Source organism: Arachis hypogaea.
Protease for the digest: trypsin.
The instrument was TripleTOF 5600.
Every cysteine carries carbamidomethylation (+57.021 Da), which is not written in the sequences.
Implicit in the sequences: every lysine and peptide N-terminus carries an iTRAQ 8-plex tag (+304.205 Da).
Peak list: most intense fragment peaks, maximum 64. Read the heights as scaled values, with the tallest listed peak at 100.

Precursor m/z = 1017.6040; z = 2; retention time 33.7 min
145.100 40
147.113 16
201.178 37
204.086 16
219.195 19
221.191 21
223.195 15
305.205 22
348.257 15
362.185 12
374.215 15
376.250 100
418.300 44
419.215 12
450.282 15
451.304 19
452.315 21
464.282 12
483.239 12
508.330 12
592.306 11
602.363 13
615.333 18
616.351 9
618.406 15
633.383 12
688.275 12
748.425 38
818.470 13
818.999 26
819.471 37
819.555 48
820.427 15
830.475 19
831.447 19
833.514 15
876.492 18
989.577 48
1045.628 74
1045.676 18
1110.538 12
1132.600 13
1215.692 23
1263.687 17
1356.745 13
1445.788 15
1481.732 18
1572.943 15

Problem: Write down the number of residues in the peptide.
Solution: Peptide length = 13 residues.

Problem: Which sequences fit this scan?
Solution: {"APQFQLPEPLTGK": 0.98}

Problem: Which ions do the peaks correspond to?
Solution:
348.257 → a1
376.250 → b1
508.330 → y2
748.425 → b4
876.492 → b5
989.577 → b6
1045.628 → y7
1215.692 → b8

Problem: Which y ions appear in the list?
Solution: y2 and y7.